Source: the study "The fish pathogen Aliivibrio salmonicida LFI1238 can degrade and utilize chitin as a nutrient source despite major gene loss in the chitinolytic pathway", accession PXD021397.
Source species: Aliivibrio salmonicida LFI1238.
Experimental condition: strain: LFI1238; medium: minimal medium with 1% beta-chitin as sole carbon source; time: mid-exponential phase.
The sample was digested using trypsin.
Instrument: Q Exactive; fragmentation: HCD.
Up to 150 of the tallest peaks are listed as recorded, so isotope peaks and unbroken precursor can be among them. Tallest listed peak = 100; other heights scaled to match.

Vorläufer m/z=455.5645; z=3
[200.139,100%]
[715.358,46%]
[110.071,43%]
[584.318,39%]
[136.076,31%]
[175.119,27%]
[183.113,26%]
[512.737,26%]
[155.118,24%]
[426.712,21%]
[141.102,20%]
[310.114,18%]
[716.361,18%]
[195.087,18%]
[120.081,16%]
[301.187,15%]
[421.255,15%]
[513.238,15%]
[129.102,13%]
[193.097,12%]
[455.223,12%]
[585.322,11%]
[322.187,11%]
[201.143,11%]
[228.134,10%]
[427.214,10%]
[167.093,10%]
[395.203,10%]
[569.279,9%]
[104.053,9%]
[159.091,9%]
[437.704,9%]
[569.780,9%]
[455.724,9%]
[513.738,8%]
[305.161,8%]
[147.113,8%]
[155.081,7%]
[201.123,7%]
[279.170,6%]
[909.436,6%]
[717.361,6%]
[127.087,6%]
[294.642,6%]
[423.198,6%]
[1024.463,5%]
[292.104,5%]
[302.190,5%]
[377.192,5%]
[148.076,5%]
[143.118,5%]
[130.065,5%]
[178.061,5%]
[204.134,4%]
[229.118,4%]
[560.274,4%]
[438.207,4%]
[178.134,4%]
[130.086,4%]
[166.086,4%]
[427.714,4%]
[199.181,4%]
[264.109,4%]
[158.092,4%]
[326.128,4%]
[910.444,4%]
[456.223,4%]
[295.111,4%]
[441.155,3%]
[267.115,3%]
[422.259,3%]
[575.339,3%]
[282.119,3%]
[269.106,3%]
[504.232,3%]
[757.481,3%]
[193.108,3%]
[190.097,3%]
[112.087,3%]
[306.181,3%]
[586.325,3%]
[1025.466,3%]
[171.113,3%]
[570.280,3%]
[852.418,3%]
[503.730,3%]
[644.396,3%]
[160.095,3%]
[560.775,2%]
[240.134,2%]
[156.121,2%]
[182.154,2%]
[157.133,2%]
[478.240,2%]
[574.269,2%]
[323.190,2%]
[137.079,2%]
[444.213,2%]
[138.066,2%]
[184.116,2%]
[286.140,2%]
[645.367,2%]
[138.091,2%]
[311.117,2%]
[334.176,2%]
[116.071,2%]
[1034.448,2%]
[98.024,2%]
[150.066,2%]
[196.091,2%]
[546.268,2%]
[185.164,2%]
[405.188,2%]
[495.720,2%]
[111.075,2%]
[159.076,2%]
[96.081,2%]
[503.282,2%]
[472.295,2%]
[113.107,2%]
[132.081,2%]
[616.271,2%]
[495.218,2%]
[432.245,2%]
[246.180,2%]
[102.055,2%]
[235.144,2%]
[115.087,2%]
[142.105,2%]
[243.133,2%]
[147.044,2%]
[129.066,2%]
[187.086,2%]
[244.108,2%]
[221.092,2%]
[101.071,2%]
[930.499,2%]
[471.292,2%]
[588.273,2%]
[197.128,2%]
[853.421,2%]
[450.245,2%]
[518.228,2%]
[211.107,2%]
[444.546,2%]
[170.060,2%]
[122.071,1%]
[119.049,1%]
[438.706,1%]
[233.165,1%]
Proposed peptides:
  NIIDGHMYVFR: confident
Mods: none
Theoretical neutral mass: 1363.6707 Da
Explained intensity: 63%
Bond coverage: 9 of 10
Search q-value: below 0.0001
Organism: Aliivibrio salmonicida
Stretches of unproven order: N1-I2
Marked peaks:
104.053,imm M
110.071,imm H
111.075,imm H isotope
112.087,imm R-NH3
120.081,imm F
136.076,imm Y
137.079,imm Y isotope
158.092,y1-NH3
167.093,int. GH-CO
175.119,y1
195.087,int. GH
196.091,int. GH isotope
200.139,a2
201.123,int. ID-CO
201.143,a2 isotope
211.107,b2-NH3
228.134,b2
229.118,int. ID
267.115,int. MY-CO
269.106,int. HM
286.140,int. IDG
295.111,int. MY
305.161,y2-NH3
310.114,int. DGH
311.117,int. DGH isotope
322.187,y2
323.190,y2 isotope
326.128,int. GHM
421.255,y3
422.259,y3 isotope
423.198,int. IDGH
426.712,y6++
427.214,y6++ isotope
427.714,y6++ 2nd isotope
441.155,int. DGHM
503.730,y8-H2O++
504.232,y8-H2O++ isotope
512.737,y8++
513.238,y8++ isotope
513.738,y8++ 2nd isotope
560.274,y9-H2O++
560.775,y9-H2O++ isotope
569.279,y9++
569.780,y9++ isotope
570.280,y9++ 2nd isotope
584.318,y4
585.322,y4 isotope
586.325,y4 2nd isotope
715.358,y5
716.361,y5 isotope
717.361,y5 2nd isotope
852.418,y6
853.421,y6 isotope
909.436,y7
910.444,y7 isotope
1024.463,y8
1025.466,y8 isotope